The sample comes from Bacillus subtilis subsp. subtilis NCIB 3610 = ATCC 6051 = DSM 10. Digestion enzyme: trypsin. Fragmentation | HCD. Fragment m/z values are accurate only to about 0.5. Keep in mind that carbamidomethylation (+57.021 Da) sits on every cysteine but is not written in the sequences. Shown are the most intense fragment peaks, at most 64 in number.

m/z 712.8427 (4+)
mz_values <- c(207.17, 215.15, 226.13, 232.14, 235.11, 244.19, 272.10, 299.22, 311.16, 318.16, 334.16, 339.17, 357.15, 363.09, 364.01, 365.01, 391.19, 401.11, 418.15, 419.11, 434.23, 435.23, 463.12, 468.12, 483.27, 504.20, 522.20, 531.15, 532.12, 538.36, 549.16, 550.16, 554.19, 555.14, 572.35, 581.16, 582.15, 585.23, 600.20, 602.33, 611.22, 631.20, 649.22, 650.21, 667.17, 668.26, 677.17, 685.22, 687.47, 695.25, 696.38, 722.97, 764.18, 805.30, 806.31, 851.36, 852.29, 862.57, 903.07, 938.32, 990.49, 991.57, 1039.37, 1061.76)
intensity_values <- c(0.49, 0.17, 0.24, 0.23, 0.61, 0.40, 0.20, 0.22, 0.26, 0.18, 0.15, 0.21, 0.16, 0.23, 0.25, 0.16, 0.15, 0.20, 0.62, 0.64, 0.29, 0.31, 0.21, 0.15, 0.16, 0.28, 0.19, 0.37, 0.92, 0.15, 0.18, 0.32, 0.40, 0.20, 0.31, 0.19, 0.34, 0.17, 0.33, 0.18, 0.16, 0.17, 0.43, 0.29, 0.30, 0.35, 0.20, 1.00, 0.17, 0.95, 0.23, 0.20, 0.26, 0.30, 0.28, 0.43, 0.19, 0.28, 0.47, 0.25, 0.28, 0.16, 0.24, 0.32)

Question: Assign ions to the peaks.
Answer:
- y2, 232.14
- y3, 363.09
- y4, 434.23
- y6, 649.22
- y7, 764.18
- y8, 851.36
- y9, 938.32
- y10, 1039.37
- y26 3+, 903.07
- b3, 244.19
- b4, 357.15
- b11 2+, 554.19
- b3-H2O, 226.13
- b4-H2O, 339.17
- b14-H2O 2+, 687.47
- b15-H2O 2+, 722.97
- b20-H2O 2+, 990.49
- y8 13C, 852.29

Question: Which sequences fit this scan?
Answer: AATIAAEDILHDIGAISM[Oxidation]TSSDSQAMGR (confidence 0.99)